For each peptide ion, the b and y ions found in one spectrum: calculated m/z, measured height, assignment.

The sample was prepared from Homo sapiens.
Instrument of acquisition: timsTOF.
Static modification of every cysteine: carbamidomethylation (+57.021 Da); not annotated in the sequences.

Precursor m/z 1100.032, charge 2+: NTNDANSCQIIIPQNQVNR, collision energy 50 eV
289.162	7	y2
330.141	9	b3
388.230	6	y3
445.168	10	b4
516.205	10	b5
516.289	9	y4
630.248	7	b6
630.332	8	y5
717.280	10	b7
758.390	5	y6
855.443	100	y7
877.310	5	b8
968.527	27	y8
1005.369	4	b9
1081.611	17	y9
1118.453	5	b10
1194.695	5	y10
1231.537	8	b11
1322.754	5	y11
1344.621	7	b12
1441.674	2	b13
1482.785	1	y12
1569.817	4	y13
1683.859	4	y14

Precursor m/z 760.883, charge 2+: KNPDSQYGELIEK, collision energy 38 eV
243.145	33	b2
276.155	38	y2
340.198	45	b3
389.239	66	y3
455.225	25	b4
502.324	46	y4
542.257	49	b5
631.366	63	y5
670.315	6	b6
688.388	92	y6
833.379	61	b7
851.451	100	y7
890.400	30	b8
979.509	28	y8
1019.443	39	b9
1066.542	22	y9
1132.527	54	b10
1181.568	31	y10
1245.611	31	b11
1278.621	73	y11
1374.654	39	b12
1392.664	30	y12

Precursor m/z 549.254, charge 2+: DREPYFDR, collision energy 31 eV
272.135	77	b2
290.146	70	y2
401.178	69	b3
437.214	57	y3
498.231	10	b4
600.278	91	y4
661.294	85	b5
697.330	98	y5
808.362	59	b6
826.373	100	y6
923.389	92	b7

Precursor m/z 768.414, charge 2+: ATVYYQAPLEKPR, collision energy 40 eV
272.160	56	b3
400.267	27	y3
435.224	11	b4
529.309	35	y4
598.287	32	b5
726.346	14	b6
739.446	100	y6
797.383	34	b7
810.483	20	y7
938.542	27	y8
1101.605	33	y9
1136.562	19	b10
1264.657	27	b11
1264.668	11	y10
1363.737	37	y11

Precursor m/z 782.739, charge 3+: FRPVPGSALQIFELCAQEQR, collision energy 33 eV
299.179	42	b5^2
371.206	40	b7^2
396.177	65	y6^2
406.724	48	b8^2
432.220	40	y3
463.266	72	b9^2
500.298	47	b4
517.240	58	y8^2
527.296	100	b10^2
560.279	65	y4
583.838	42	b11^2
590.774	62	y9^2
631.316	70	y5
654.372	36	b6
657.372	43	b12^2
711.346	38	y11^2
721.893	98	b13^2
741.404	41	b7
778.435	57	b14^2
791.346	64	y6
812.441	65	b8
904.431	98	y7
923.959	35	y16^2
925.525	36	b9
957.998	72	b17^2
1033.473	66	y8
1053.584	47	b10
1166.668	99	b11
1180.542	19	y9
1293.626	26	y10
1442.779	36	b13

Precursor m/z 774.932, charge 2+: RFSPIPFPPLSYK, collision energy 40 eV
488.262	58	b4
601.346	93	b5
607.345	47	y5
698.398	26	b6
704.398	76	y6
845.467	100	b7
948.519	36	y8
1152.656	44	b10

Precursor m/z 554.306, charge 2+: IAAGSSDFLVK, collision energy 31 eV
246.181	46	y2
359.265	34	y3
506.334	86	y4
621.361	33	y5
708.393	20	y6
749.346	31	b8
795.425	35	y7
852.446	32	y8
862.430	30	b9
923.483	100	y9
961.499	5	b10
994.520	38	y10

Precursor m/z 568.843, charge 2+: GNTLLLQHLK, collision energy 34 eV
260.197	29	y2
273.119	63	b3
386.203	28	b4
397.256	71	y3
499.287	46	b5
525.314	49	y4
612.372	19	b6
638.398	100	y5
751.482	64	y6
864.567	18	y7
965.614	29	y8

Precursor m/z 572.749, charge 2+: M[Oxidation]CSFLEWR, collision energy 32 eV
308.073	53	b2
361.198	71	y2
395.105	40	b3
490.241	100	y3
603.325	59	y4
655.258	8	b5
750.393	62	y5
837.425	55	y6
997.456	41	y7

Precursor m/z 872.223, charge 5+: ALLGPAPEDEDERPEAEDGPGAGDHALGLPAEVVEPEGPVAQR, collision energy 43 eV
285.672	64	y5^2
303.178	67	y2
355.234	49	b4
374.215	72	y3
427.230	84	y8^2
473.283	31	y4
523.324	56	b6
570.336	79	y5
627.357	80	y6
655.341	57	y12^2
739.386	38	y14^2
756.400	56	y7
853.453	100	y8
864.446	86	b9
982.495	49	y9
1081.564	35	y10
1180.632	9	y11
1263.554	41	b25^2
1380.712	41	y13

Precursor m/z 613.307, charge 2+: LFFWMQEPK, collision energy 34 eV
261.160	32	b2
373.208	35	y3
408.228	44	b3
501.267	5	y4
594.307	23	b4
632.307	100	y5
725.348	27	b5
818.387	84	y6
853.407	17	b6
965.455	29	y7
1112.523	13	y8

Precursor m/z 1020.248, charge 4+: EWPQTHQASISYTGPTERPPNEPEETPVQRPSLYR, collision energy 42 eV
608.844	75	y10^2
673.365	88	y11^2
978.443	66	b8
1018.579	11	y8
1065.475	100	b9
1178.559	86	b10

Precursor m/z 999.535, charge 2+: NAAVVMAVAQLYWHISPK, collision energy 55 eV
331.198	70	y3
356.193	66	b4
455.261	97	b5
581.341	100	y5
586.302	45	b6
657.339	98	b7
756.407	88	b8
767.420	59	y6
827.444	24	b9
930.483	39	y7
1068.587	82	b11
1242.663	65	y10
1412.769	24	y12

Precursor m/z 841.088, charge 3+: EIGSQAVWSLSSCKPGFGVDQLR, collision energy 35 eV
288.203	22	y2
344.193	40	y6^2
586.283	20	b6
630.357	63	y5
685.352	41	b7
687.378	22	y6
725.859	100	y13^2
782.401	28	y14^2
825.917	37	y15^2
871.431	35	b8
918.957	59	y16^2
958.463	27	b9
968.491	49	y17^2
1004.009	48	y18^2
1140.066	65	y21^2
1563.795	66	y14